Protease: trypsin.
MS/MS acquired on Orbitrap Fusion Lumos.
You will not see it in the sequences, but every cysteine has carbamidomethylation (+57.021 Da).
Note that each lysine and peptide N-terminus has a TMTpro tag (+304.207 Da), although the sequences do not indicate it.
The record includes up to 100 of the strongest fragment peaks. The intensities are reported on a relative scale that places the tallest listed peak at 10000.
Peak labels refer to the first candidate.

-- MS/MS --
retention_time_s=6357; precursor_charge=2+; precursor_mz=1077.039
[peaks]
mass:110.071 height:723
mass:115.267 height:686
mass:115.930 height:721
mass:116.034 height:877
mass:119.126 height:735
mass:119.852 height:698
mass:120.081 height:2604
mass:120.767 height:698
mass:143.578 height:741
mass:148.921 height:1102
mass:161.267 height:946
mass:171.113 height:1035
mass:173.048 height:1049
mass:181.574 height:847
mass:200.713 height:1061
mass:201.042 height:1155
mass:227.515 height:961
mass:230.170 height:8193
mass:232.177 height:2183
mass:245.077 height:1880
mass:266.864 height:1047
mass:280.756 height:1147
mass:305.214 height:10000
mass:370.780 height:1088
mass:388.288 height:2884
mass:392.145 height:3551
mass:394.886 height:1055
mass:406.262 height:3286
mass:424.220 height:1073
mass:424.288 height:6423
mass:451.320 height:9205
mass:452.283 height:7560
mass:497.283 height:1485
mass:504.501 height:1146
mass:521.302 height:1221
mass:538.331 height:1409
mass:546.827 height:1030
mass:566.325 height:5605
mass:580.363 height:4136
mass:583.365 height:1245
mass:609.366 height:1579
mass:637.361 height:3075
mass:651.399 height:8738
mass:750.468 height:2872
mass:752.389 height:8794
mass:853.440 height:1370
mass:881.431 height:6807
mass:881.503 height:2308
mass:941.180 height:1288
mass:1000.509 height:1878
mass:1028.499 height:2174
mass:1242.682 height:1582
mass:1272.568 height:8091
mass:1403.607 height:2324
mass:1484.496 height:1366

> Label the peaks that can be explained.
y1: 451.320
y2: 580.363
y3: 651.399
y4: 750.468
y5: 881.503
b1: 452.283
b2: 566.325
b3: 637.361
b4: 752.389
b5: 881.431
b6: 1028.499
b8: 1272.568
b9: 1403.607
a1: 424.288
a2: 538.331
a3: 609.366
a5: 853.440
a6: 1000.509
int VA: 171.113
int DE: 245.077
int DEF: 392.145
immonium F: 120.081
tag ion: 305.214

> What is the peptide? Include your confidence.
FNADEFEDMVAEK, probability 0.99

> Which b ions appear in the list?
b1, b2, b3, b4, b5, b6, b8 and b9.